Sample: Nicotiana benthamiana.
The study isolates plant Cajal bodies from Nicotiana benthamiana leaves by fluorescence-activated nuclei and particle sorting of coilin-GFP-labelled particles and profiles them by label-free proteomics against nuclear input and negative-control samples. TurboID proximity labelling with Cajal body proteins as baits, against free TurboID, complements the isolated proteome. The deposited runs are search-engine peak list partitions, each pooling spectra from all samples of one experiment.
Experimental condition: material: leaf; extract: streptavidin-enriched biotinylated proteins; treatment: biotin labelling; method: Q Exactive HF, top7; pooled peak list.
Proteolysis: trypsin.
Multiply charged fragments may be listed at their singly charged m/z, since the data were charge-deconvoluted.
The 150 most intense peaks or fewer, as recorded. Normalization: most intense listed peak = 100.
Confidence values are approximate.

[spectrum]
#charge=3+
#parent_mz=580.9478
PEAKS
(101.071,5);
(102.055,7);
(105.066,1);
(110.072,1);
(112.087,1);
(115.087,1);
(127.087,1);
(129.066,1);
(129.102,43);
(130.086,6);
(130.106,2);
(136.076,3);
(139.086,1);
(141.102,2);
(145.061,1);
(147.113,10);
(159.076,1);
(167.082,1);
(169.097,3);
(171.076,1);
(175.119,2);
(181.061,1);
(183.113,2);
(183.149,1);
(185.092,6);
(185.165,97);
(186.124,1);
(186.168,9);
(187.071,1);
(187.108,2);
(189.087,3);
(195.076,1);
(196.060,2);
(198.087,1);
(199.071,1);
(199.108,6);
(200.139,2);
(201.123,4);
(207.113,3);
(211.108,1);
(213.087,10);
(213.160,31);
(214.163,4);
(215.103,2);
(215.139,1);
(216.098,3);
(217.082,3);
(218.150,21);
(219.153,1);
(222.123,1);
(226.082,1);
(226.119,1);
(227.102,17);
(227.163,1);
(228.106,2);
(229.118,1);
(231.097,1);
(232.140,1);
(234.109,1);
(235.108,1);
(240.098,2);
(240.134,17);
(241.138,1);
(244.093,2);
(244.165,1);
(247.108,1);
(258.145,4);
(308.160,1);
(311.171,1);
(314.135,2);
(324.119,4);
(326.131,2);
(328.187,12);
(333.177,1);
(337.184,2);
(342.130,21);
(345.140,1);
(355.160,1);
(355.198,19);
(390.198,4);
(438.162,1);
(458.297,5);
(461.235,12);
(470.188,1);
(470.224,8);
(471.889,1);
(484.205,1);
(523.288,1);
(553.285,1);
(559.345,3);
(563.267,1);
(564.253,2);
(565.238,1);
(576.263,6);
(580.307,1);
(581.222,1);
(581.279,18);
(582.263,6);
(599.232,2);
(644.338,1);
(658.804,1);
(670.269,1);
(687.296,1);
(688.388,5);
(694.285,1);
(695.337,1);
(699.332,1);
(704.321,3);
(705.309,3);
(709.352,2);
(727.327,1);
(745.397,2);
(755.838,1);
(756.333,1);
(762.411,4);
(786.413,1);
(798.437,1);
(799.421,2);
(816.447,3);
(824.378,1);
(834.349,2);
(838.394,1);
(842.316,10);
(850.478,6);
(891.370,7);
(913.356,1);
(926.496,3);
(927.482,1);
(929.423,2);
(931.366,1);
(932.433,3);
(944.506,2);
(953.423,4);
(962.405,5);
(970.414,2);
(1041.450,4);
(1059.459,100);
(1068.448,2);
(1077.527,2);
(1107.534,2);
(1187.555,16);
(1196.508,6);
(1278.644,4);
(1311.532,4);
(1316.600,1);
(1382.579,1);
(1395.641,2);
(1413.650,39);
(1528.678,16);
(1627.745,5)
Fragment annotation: 1059.459 = y11, 185.165 = a2, 129.102 = y1-H2O, 1413.650 = y14, 213.160 = b2, 342.130 = DPE internal, 218.150 = y2, 355.198 = PEK internal, 240.134 = EK-H2O internal, 227.102 = PE internal, 1528.678 = y15, 1187.555 = y12, 461.235 = y5, 328.187 = b3, 213.087 = DP internal, 147.113 = y1, 186.168 = a2+i, 470.224 = DPEK internal, 102.055 = Imm-E, 891.370 = y9, 199.108 = PE-CO internal, 130.086 = y1-NH3, 576.263 = y6, 185.092 = DP-CO internal, 101.071 = AG-CO internal, 962.405 = y10, 1627.745 = y16, 1041.450 = y11-H2O, 201.123 = y2-NH3, 258.145 = EK internal, 324.119 = DPE-H2O internal, 762.411 = b7-NH3, 390.198 = y4, 214.163 = b2+i, 169.097 = PA internal, 705.309 = y7, 130.106 = y1-H2O+i, 599.232 = PAGEED internal, 244.093 = DAG internal, 187.108 = VD-CO internal, 200.139 = y2-H2O, 215.103 = VD internal, 141.102 = PA-CO internal, 1395.641 = y14-H2O, 228.106 = PE internal+i, 834.349 = y8, 219.153 = y2+i, 187.071 = GE internal, 687.296 = y7-H2O, 755.838 = y15-H2O(2+), 756.333 = y15-H2O(2+)+i, 523.288 = PEKPA internal, 129.066 = AG internal, 658.804 = y13(2+), 159.076 = GE-CO internal, 355.160 = PAGE internal, 333.177 = y3, 580.307 = PEKPAG internal, 226.119 = PAG internal, 241.138 = EK-H2O internal+i, 471.889 = y14(3+), 1316.600 = y13, 484.205 = PAGEE internal
Candidate: IVDPEKPAGEEDAGDAK
Probability correct: 99%
Modified residues: none | Formula: C73H117N19O30 | Monoisotopic mass: 1739.8214 Da | Precursor error: +0.1 ppm | Bond coverage: 16 of 16 | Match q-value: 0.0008 | Residues the ladder does not order: none